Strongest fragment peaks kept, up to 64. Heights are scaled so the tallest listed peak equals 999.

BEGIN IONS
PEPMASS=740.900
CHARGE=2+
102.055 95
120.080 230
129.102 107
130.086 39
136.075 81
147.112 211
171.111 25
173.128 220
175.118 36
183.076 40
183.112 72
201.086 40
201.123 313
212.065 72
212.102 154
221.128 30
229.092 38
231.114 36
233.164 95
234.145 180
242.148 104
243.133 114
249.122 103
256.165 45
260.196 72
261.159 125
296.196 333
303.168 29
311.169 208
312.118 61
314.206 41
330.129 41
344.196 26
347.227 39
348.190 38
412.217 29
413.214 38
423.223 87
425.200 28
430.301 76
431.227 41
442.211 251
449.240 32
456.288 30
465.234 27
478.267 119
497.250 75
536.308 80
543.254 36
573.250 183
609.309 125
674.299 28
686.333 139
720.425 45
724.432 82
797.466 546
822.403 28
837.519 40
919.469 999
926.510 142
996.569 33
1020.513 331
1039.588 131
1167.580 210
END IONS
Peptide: LSIFTPNVMMISK [99%]
Theoretical neutral mass: 1479.7829 Da
Intensity explained: 67%
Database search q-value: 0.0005
Source protein: DmX-like protein 1 (DMXL1, Q9Y485)
Protein positions: 590-602
Organism: Homo sapiens
Fragment matches: 120.080 Imm-F, 129.102 y1-H2O, 130.086 y1-NH3, 147.112 y1, 173.128 a2, 183.112 b2-H2O, 201.123 b2, 212.102 int. PN, 221.128 int. FT-CO, 231.114 int. VM, 233.164 int. IF-CO, 234.145 y2, 249.122 int. FT, 261.159 int. IF, 296.196 b3-H2O, 311.169 int. PNV, 314.206 b3, 347.227 y3, 348.190 int. SIF, 412.217 int. TPNV, 442.211 int. PNVM, 449.240 int. SIFT, 478.267 y4, 573.250 int. PNVMM, 609.309 y5, 686.333 int. PNVMMI, 919.469 y8, 1020.513 y9, 1167.580 y10

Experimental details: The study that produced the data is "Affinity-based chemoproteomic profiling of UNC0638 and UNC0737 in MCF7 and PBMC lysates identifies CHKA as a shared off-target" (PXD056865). Species: Homo sapiens. Recorded for this sample: strain: peripheral blood mononuclear cells; material: whole cell lysate; extract: affinity pull-down on immobilised UNC0965 (biotinylated UNC0638). Proteins were subjected to digestion with trypsin. The spectra were recorded on Q Exactive. Peaks come from MaxQuant's processed lists, in which most multiply charged fragments are given as 1+.